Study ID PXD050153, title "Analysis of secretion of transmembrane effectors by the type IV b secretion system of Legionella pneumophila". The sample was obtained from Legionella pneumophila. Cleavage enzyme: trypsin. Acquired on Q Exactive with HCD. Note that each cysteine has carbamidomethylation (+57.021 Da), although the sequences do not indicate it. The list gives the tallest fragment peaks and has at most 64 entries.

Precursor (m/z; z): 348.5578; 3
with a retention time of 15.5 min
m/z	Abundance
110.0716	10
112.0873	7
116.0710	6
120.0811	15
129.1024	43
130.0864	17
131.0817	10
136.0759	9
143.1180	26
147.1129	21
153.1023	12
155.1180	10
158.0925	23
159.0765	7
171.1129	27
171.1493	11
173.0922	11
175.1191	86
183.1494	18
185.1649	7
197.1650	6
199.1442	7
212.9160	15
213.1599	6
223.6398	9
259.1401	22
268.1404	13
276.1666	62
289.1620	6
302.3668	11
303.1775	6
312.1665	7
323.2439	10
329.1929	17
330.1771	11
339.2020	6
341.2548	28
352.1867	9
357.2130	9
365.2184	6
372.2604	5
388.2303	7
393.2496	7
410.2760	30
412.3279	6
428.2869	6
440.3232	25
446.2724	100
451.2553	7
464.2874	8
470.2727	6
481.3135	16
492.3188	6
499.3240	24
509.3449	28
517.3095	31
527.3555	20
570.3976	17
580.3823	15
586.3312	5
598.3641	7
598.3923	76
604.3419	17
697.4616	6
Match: KLVVSAVATR
Confidence: secure
Modifications: none | Chemical formula: C46H86N14O13 | Precursor error: +1.6 ppm | Explained intensity: 67% | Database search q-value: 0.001 | Precursor neutral mass: 1042.652 Da | Order not shown by the fragments: K1-V3
Matched peaks:
y1	175.1191
y2	276.1666
y4	446.2724
y4^2	223.6398
y5	517.3095
y6	604.3419
b3	341.2548
b4	440.3232
b5	527.3555
b6	598.3923
b7	697.4616
y1-NH3	158.0925
y2-NH3	259.1401
y3-H2O	329.1929
y3-NH3	330.1771
y6-H2O	586.3312
b3-H2O	323.2439
b5-H2O	509.3449
b6-H2O	580.3823
a4	412.3279
a6	570.3976
int. SA-CO	131.0817
int. AV-CO	143.1180
int. SA	159.0765
int. AV	171.1129
int. VV-CO	171.1493
int. AT	173.0922
int. LV-CO	185.1649
int. VV	199.1442
int. LV	213.1599
int. VVSA	357.2130
immonium R-NH3	112.0873